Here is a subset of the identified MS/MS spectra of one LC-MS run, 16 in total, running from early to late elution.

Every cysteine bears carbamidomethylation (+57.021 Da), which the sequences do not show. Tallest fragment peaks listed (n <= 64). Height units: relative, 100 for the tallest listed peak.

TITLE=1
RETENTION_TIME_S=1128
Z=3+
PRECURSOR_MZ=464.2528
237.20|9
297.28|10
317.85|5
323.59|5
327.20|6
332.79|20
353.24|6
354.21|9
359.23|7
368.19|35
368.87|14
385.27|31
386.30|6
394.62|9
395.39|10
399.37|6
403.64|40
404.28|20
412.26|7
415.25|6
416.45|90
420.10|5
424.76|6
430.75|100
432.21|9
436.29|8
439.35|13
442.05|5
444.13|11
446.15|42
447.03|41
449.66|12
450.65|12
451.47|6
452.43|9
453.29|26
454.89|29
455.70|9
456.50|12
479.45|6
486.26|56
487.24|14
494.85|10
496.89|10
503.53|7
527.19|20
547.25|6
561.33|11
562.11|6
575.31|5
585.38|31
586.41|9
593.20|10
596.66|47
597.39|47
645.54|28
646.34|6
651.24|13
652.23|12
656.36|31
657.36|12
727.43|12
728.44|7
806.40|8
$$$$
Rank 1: TPAEGHAAAVTPLR (very strong, 99%)
Molecular formula: C60H99N19O19
Source protein: SRCR domain-containing protein (CHLRE_02g097221v5, A0A2K3E233)
Location: 160-173
Peaks accounted for: 297.28 b(6)(2+) | 332.79 b(7)(2+) | 368.19 b(8)(2+) | 385.27 y(3) | 386.30 y(3)+i | 403.64 b(9)(2+) | 430.75 y(13)(3+) | 453.29 b(10)(2+) | 486.26 y(4) | 487.24 y(4)+i | 494.85 b(11)-H2O(2+) | 496.89 y(10)(2+) | 561.33 y(11)(2+) | 575.31 b(6)-H2O | 585.38 y(5) | 586.41 y(5)+i | 593.20 b(6) | 596.66 y(12)(2+) | 645.54 y(13)(2+) | 656.36 y(6) | 657.36 y(6)+i | 727.43 y(7) | 728.44 y(7)+i | 806.40 b(9)

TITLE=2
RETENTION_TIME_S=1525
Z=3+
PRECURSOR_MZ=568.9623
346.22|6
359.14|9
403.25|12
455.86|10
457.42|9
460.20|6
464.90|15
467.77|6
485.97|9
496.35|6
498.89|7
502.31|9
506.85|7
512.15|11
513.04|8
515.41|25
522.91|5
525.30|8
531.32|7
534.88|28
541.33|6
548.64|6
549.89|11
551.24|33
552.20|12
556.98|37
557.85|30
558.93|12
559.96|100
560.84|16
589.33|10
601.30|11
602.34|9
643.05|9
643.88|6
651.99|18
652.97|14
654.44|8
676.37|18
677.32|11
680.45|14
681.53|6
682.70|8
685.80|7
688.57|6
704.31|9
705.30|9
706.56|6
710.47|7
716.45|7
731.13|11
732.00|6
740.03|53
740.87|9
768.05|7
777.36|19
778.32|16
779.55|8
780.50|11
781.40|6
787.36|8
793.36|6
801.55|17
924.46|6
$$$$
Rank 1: GGRPGALTSMTSSVGAQK (very strong, 99%)
Molecular formula: C69H121N23O25S
Source protein: 1-phosphatidylinositol 4-kinase (CHLRE_05g245550v5, A0A2K3DS70)
Location: 805-822
Peaks accounted for: 346.22 y(3) | 403.25 y(4) | 455.86 b(10)-H2O(2+) | 464.90 b(10)(2+) | 496.35 b(6) | 502.31 y(5) | 515.41 b(11)(2+) | 589.33 y(6) | 651.99 b(14)(2+) | 676.37 y(7) | 680.45 b(15)(2+) | 710.47 b(8) | 777.36 y(8)

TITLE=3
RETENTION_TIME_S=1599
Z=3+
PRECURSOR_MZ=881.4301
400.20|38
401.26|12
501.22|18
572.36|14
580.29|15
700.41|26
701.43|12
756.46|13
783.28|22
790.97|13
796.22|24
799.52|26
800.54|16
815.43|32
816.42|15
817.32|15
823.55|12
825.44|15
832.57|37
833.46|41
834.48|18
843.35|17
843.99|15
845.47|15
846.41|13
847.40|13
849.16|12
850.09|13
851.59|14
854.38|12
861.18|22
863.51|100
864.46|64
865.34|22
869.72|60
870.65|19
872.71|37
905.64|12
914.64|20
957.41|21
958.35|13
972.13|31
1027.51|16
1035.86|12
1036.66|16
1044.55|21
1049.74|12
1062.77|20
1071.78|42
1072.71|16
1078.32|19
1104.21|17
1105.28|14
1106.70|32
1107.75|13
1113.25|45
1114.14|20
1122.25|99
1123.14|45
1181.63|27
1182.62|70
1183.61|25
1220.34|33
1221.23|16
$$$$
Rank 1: GGGASTGGGGARPAAITDGSSAADGAATPVGK (strong, 90%)
Molecular formula: C106H176N36O43
Source protein: Uncharacterized protein (CHLRE_07g313500v5, A0A2K3DIH9)
Location: 2113-2144
Peaks accounted for: 400.20 y(4) | 401.26 y(4)+i | 501.22 y(5) | 572.36 y(6) | 700.41 y(8) | 701.43 y(8)+i | 756.46 b(19)(2+) | 790.97 b(20)-H2O(2+) | 815.43 y(9) | 816.42 y(9)+i | 843.35 b(21)(2+) | 914.64 b(23)(2+) | 957.41 y(11) | 958.35 y(11)+i | 972.13 b(24)(2+) | 1035.86 b(26)(2+) | 1044.55 y(12) | 1049.74 y(24)(2+) | 1071.78 b(27)(2+) | 1078.32 y(25)(2+) | 1106.70 y(26)(2+) | 1122.25 b(28)(2+) | 1220.34 b(30)(2+)

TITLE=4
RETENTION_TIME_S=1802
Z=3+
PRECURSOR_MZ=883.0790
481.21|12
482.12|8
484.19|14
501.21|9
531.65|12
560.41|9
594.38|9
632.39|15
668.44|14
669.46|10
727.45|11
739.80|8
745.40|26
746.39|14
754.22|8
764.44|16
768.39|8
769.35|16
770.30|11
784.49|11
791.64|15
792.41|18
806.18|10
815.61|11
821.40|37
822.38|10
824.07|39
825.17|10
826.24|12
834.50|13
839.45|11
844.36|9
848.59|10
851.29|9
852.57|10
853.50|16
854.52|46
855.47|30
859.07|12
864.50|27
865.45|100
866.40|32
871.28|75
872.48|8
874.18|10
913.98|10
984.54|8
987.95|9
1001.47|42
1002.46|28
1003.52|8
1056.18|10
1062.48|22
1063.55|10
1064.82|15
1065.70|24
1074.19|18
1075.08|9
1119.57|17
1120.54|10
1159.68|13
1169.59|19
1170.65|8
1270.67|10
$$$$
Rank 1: QPGFAPSTSGAPATNGSGPGSGPSTSASSK (strong, 90%)
Molecular formula: C109H171N33O44
Source protein: Uncharacterized protein (CHLRE_16g692050v5, A8JBG7)
Location: 26-55
Peaks accounted for: 484.19 b(5)-NH3 | 501.21 b(5) | 560.41 y(13)(2+) | 632.39 y(15)(2+) | 739.80 y(17)(2+) | 764.44 y(8) | 768.39 b(8)-H2O | 769.35 b(8)-NH3 | 784.49 b(18)-H2O(2+) | 821.40 y(9) | 822.38 y(9)+i | 824.07 y(19)(2+) | 913.98 b(21)(2+) | 984.54 b(11)-NH3 | 1001.47 b(11) | 1002.46 b(11)+i | 1062.48 y(12) | 1063.55 y(12)+i | 1074.19 y(25)(2+) | 1119.57 y(13) | 1120.54 y(13)+i | 1169.59 b(13) | 1170.65 b(13)+i | 1270.67 b(14)

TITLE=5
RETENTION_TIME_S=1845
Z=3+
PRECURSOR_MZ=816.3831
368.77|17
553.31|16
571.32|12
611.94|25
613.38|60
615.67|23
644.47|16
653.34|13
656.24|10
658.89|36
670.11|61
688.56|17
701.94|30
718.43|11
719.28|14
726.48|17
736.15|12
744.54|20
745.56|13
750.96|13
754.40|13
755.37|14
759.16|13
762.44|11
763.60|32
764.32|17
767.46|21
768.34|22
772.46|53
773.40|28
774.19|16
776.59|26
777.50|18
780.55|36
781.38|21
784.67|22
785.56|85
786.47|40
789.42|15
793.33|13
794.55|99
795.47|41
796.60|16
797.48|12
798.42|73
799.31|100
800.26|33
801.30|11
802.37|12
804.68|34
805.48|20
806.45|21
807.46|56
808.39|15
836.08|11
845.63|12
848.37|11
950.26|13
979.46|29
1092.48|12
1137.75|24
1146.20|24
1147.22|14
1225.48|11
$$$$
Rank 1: AGSEEEREHAELLMEYQNRR (strong, 90%)
Molecular formula: C100H159N33O37S
Source protein: Ferritin (Fer1, Q8LRU1)
Location: 121-140
Peaks accounted for: 368.77 y(5)(2+) | 611.94 y(9)(2+) | 613.38 b(11)(2+) | 658.89 y(15)(3+) | 670.11 b(12)(2+) | 701.94 y(16)(3+) | 726.48 b(13)(2+) | 759.16 b(7) | 780.55 y(12)(2+) | 1092.48 y(8)-NH3 | 1225.48 b(11)

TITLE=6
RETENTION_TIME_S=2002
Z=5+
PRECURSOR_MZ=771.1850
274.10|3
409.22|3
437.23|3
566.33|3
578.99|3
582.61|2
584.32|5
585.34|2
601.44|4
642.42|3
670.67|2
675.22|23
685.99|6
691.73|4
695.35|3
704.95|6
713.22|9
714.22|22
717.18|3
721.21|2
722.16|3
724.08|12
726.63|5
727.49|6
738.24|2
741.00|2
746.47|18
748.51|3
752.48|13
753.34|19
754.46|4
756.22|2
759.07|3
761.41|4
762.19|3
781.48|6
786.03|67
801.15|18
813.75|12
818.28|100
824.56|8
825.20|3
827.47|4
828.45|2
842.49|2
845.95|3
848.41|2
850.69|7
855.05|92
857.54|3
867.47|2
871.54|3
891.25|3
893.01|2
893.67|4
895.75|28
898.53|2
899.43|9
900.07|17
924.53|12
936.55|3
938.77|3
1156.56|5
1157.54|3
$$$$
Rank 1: TGDYFEASERPGAASGSGGPGVGPPRPPAQQGPPRPPPR (very strong, 98%)
Molecular formula: C167H255N53O53
Source protein: Uncharacterized protein (CHLRE_04g217750v5, A0A2K3DTD7)
Location: 41-79
Peaks accounted for: 274.10 b(3) | 437.23 b(4) | 566.33 b(5)-H2O | 584.32 b(5) | 585.34 b(5)+i | 695.35 b(6)-H2O | 713.22 b(6) | 724.08 y(22)(3+) | 801.15 y(25)(3+) | 871.54 b(8) | 899.43 b(19)(2+) | 1156.56 b(10) | 1157.54 b(10)+i

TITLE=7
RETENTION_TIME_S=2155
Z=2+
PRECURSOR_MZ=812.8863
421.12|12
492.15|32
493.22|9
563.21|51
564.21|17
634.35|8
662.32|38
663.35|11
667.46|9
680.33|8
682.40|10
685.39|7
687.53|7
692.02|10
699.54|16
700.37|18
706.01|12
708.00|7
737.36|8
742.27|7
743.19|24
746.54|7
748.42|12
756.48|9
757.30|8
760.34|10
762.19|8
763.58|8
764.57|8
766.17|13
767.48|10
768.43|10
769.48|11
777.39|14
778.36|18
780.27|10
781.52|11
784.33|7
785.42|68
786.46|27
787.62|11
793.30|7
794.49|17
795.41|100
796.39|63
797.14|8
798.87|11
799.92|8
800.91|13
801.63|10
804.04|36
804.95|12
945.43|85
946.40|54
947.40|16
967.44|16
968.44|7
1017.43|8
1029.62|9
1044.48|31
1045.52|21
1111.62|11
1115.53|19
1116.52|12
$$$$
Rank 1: EPPDAAVCPDTSPLR (strong, 90%)
Molecular formula: C68H109N19O25S
Source protein: Uncharacterized protein (CHLRE_02g095081v5, A0A2K3E1P0)
Location: 442-456
Peaks accounted for: 421.12 b(4)-H2O | 492.15 b(5)-H2O | 493.22 b(5)-H2O+i | 563.21 b(6)-H2O | 564.21 b(6)-H2O+i | 662.32 b(7)-H2O | 663.35 b(7)-H2O+i | 680.33 b(7) | 748.42 y(14)(2+) | 785.42 y(7) | 786.46 y(7)+i | 804.04 precursor-H2O(2+) | 945.43 y(8) | 946.40 y(8)+i | 1044.48 y(9) | 1045.52 y(9)+i | 1115.53 y(10) | 1116.52 y(10)+i

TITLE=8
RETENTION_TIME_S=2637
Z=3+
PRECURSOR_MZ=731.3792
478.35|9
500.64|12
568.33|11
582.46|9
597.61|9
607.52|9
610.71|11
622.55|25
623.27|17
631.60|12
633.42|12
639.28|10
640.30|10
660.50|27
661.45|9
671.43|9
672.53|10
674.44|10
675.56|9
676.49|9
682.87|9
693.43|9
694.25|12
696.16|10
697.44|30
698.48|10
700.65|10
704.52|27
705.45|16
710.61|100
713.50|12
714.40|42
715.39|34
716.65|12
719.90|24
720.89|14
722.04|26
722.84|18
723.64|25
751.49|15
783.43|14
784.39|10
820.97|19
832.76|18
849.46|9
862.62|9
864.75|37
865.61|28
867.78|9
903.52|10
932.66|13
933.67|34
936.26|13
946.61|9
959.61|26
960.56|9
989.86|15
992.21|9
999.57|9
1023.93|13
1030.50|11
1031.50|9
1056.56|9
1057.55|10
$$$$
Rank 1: LTLHGLVQHYVM(ox)LHEEEK (strong, 95%)
Molecular formula: C98H154N26O29S
Source protein: RNA helicase (CHLRE_17g719000v5, A8JIJ1)
Location: 252-269
Peaks accounted for: 597.61 y(9)(2+) | 631.60 b(11)(2+) | 671.43 y(5) | 862.62 b(8) | 864.75 y(14)(2+) | 999.57 b(9) | 1030.50 y(8) | 1031.50 y(8)+i

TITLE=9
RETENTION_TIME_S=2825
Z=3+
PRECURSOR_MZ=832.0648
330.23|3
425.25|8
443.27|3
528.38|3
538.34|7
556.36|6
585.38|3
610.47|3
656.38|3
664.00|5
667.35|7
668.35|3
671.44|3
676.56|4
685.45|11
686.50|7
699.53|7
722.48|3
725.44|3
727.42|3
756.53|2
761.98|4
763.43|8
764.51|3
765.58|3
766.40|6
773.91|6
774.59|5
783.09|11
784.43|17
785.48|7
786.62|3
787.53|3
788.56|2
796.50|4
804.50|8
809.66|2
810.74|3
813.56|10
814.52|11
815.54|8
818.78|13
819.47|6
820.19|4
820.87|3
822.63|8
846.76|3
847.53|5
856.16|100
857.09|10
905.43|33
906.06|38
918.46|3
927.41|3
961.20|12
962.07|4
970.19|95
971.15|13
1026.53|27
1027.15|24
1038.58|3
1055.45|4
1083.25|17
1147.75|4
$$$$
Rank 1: EAELLEVGQQAEAAQAEAAEGHSR (very strong, 99%)
Molecular formula: C102H164N32O41
Source protein: Uncharacterized protein (CHLRE_07g336750v5, A0A2K3DKA0)
Location: 2341-2364
Peaks accounted for: 330.23 b(3) | 425.25 b(4)-H2O | 443.27 b(4) | 538.34 b(5)-H2O | 556.36 b(5) | 585.38 y(5) | 656.38 y(6) | 664.00 y(13)(2+) | 667.35 b(6)-H2O | 668.35 b(6)-H2O+i | 685.45 b(6) | 699.53 y(14)(2+) | 727.42 y(7) | 763.43 y(15)(2+) | 766.40 b(7)-H2O | 784.43 b(7) or b(15)(2+) | 813.56 a(8) | 818.78 y(16)-H2O(2+) or y(16)-NH3(2+) | 856.16 y(17)(2+) or y(8) | 905.43 y(18)(2+) | 927.41 y(9) | 961.20 y(19)-H2O(2+) | 970.19 y(19)(2+) | 1026.53 y(20)(2+) | 1055.45 y(10) | 1083.25 y(21)(2+) | 1147.75 y(22)(2+)

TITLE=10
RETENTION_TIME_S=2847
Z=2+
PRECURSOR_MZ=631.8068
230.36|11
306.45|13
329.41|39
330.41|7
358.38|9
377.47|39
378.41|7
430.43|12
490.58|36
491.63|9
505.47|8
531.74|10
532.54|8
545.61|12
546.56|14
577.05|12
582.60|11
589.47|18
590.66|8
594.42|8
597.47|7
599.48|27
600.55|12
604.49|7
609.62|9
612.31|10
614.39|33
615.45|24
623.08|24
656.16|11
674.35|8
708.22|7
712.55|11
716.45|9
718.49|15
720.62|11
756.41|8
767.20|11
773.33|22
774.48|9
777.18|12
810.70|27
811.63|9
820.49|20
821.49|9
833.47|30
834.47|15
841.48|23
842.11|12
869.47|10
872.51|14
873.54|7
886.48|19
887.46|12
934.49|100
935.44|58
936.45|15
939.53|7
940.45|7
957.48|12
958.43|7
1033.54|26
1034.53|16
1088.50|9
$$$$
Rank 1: NDVTDEVLAMR (very strong, 99%)
Molecular formula: C51H87N15O20S
Source protein: CBM20 domain-containing protein (CHLRE_17g719900v5, A0A2K3CQ83)
Location: 532-542
Peaks accounted for: 230.36 b(2) | 306.45 y(2) | 329.41 b(3) | 377.47 y(3) | 378.41 y(3)+i | 430.43 b(4) | 490.58 y(4) | 491.63 y(4)+i | 589.47 y(5) | 590.66 y(5)+i | 623.08 precursor-H2O(2+) | 674.35 b(6) | 718.49 y(6) | 756.41 b(7)-NH3 | 773.33 b(7) | 774.48 b(7)+i | 833.47 y(7) | 834.47 y(7)+i | 869.47 b(8)-NH3 | 886.48 b(8) | 887.46 b(8)+i | 934.49 y(8) | 935.44 y(8)+i | 939.53 b(9)-H2O | 940.45 b(9)-NH3 | 957.48 b(9) | 958.43 b(9)+i | 1033.54 y(9) | 1034.53 y(9)+i | 1088.50 b(10)

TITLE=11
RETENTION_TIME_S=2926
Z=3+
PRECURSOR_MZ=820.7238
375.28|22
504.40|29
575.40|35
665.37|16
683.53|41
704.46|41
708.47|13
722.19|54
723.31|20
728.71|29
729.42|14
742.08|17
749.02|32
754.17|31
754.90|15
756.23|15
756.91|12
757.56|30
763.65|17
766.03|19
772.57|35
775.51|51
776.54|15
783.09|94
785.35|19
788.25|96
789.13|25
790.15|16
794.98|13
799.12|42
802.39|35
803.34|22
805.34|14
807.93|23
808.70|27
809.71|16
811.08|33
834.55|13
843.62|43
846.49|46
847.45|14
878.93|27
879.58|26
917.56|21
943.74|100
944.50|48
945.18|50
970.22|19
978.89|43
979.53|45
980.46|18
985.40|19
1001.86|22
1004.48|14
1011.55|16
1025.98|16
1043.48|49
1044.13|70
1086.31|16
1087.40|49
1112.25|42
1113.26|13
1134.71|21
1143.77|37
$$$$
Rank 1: RAEAAAAESAAAEGAESAAAEAESLR (strong, 90%)
Molecular formula: C98H162N32O42
Source protein: Uncharacterized protein (CHLRE_07g336750v5, A0A2K3DKA0)
Location: 2941-2966
Peaks accounted for: 375.28 y(3) | 504.40 y(4) | 575.40 y(5) | 704.46 y(6) | 763.65 b(17)-H2O(2+) | 772.57 b(17)(2+) | 775.51 y(7) | 776.54 y(7)+i | 802.39 y(17)(2+) | 807.93 b(18)(2+) | 834.55 b(19)-H2O(2+) | 843.62 b(19)(2+) | 846.49 y(8) | 847.45 y(8)+i | 878.93 b(20)(2+) | 917.56 y(9) | 943.74 b(21)(2+) | 970.22 b(22)-H2O(2+) | 978.89 b(22)(2+) | 1004.48 y(10) | 1043.48 b(23)(2+) | 1087.40 b(24)(2+) | 1134.71 b(25)-H2O(2+) | 1143.77 b(25)(2+)

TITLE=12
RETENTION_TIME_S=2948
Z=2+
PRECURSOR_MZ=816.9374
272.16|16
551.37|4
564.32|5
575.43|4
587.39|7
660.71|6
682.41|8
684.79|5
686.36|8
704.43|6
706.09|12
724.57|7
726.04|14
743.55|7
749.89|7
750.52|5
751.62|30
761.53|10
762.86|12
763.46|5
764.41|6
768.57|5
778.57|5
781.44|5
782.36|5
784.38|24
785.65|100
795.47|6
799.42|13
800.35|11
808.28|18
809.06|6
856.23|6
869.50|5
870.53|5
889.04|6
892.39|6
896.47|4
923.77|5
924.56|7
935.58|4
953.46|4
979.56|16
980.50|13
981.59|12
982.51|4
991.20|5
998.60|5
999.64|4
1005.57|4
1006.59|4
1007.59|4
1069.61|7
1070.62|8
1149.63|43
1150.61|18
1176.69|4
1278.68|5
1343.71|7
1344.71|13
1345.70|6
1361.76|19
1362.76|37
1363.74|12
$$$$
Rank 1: EALHLAEGLAGLADPR (strong, 90%)
Molecular formula: C71H117N21O23
Source protein: Uncharacterized protein (CHLRE_01g001100v5, A0A2K3E4N7)
Location: 399-414
Peaks accounted for: 272.16 y(2) | 564.32 b(5) | 682.41 y(7)-NH3 | 764.41 b(7) | 795.47 y(8)-NH3 | 808.28 precursor-H2O(2+) | 869.50 y(9) | 998.60 y(10) | 1005.57 b(10) | 1069.61 y(11) | 1343.71 b(14)-H2O | 1361.76 b(14)

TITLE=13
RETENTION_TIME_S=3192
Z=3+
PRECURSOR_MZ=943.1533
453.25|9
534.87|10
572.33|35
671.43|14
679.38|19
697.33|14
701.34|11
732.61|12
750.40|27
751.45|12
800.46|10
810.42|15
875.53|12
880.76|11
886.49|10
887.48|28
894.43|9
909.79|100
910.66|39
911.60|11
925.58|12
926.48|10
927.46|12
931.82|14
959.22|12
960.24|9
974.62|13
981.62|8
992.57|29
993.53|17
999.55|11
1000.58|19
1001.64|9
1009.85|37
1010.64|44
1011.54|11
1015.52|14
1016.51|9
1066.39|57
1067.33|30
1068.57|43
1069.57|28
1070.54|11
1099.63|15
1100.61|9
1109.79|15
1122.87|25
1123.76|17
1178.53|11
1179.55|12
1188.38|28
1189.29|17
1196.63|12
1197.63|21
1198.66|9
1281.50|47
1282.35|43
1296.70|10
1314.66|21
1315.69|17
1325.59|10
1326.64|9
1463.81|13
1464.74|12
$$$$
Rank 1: EHWMIITVPEKPVAGAPLQMYFNR (strong, 90%)
Molecular formula: C131H199N33O33S2
Source protein: starch synthase (CHLRE_06g282000v5, A0A2K3DPQ2)
Location: 329-352
Peaks accounted for: 453.25 b(3) | 534.87 y(8)(2+) | 679.38 b(5)-H2O | 697.33 b(5) | 732.61 y(13)(2+) | 810.42 b(6) | 880.76 b(16)(2+) | 909.79 y(16)(2+) | 959.22 y(17)(2+) | 992.57 b(8)-H2O | 993.53 b(8)-H2O+i | 1009.85 y(18)(2+) | 1010.64 b(8) | 1011.54 b(8)+i | 1066.39 y(19)(2+) | 1068.57 y(8) | 1069.57 y(8)+i | 1122.87 y(20)(2+) | 1178.53 y(10)-H2O | 1188.38 y(21)(2+) | 1196.63 y(10) | 1281.50 y(22)(2+) | 1463.81 y(13) | 1464.74 y(13)+i

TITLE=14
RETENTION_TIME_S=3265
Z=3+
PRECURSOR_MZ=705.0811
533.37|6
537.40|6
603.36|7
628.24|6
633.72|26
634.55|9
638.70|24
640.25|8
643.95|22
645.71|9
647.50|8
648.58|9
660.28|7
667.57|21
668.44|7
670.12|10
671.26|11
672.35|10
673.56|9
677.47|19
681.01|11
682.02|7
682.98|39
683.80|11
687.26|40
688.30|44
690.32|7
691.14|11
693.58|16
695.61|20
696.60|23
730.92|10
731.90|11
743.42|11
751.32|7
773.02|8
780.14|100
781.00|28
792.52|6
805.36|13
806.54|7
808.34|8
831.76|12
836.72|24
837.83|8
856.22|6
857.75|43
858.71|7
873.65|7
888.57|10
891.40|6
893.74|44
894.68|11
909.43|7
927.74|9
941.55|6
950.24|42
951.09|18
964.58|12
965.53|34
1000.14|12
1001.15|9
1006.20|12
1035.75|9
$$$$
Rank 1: ITINLPADHHLGALLFVLR (very strong, 99%)
Molecular formula: C99H161N27O24
Source protein: Uncharacterized protein (CHLRE_07g319300v5, A0A2K3DIY0)
Location: 554-572
Peaks accounted for: 537.40 b(5)-H2O | 638.70 y(11)(2+) | 647.50 y(5) | 677.47 b(13)(2+) | 780.14 y(14)(2+) | 836.72 y(15)(2+) | 888.57 y(8) | 893.74 y(16)(2+) | 950.24 y(17)(2+)

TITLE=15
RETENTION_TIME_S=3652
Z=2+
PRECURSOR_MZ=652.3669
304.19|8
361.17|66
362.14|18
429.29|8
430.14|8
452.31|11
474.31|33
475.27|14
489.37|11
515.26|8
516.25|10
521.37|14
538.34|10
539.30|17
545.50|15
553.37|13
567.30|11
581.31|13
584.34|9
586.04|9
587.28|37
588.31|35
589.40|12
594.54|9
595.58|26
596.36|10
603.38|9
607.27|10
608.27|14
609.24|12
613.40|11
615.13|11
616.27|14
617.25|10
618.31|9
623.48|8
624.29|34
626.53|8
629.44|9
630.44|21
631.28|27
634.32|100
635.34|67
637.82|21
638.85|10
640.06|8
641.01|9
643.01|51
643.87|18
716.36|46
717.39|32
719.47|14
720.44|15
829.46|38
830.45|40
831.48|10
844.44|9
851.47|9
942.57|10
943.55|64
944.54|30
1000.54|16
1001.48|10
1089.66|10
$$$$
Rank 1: VDFLLELLGER (very strong, 99%)
Molecular formula: C60H98N14O18
Source protein: TATA element modulatory factor 1 TATA binding domain-containing protein (CHLRE_09g400812v5, A0A2K3DF01)
Location: 642-652
Peaks accounted for: 304.19 y(2) | 361.17 y(3) | 362.14 b(3) | 474.31 y(4) | 475.27 b(4) | 545.50 y(9)(2+) | 587.28 y(5) | 643.01 precursor-H2O(2+) | 716.36 y(6) | 829.46 y(7) | 830.45 b(7) | 831.48 b(7)+i | 942.57 y(8) | 943.55 b(8) | 944.54 b(8)+i | 1000.54 b(9) | 1001.48 b(9)+i | 1089.66 y(9)

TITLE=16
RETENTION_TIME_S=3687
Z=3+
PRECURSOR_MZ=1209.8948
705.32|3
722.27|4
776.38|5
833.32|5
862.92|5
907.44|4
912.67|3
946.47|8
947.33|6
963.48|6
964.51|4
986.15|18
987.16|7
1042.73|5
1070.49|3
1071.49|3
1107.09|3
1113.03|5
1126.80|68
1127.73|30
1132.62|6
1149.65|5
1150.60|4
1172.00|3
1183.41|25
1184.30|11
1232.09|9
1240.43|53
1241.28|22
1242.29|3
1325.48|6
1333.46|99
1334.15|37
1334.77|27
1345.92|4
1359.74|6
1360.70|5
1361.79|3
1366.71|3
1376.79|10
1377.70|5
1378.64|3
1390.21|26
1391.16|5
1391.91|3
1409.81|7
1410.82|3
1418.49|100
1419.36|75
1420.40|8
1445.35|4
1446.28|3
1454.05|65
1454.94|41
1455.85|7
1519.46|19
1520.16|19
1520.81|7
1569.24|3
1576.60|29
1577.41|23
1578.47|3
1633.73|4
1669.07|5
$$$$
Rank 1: YEALNMAGLWNLPAIFVCENNHYGMGTAEWR (very strong, 99%)
Molecular formula: C163H235N43O46S3
Source protein: Pyruvate dehydrogenase E1 component subunit alpha (CHLRE_07g337650v5, A0A2K3DKC3)
Location: 207-237
Peaks accounted for: 705.32 b(6)-NH3 | 722.27 b(6) | 776.38 b(7)-NH3 | 907.44 y(8) | 912.67 y(15)(2+) | 946.47 b(9)-NH3 | 947.33 b(9)-NH3+i | 963.48 b(9) | 964.51 b(9)+i | 986.15 y(16)(2+) | 1042.73 y(17)(2+) | 1070.49 y(9) | 1126.80 y(19)(2+) | 1149.65 b(10) | 1150.60 b(10)+i | 1183.41 y(20)(2+) | 1240.43 y(21)(2+) | 1333.46 y(22)(2+) | 1359.74 b(12)-NH3 | 1360.70 b(12)-NH3+i | 1376.79 b(12) | 1377.70 b(12)+i | 1418.49 y(24)(2+) | 1454.05 y(25)(2+) | 1519.46 y(26)(2+) | 1576.60 y(27)(2+)

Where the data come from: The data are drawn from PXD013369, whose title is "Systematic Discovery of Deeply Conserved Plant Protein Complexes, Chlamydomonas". Biological source: Chlamydomonas reinhardtii. Recorded for this sample: run type: fraction series; material: whole cells; fraction: 50. Enzyme: trypsin. For these spectra the fragmentation method was CID. Fragment tolerance: 0.5 m/z.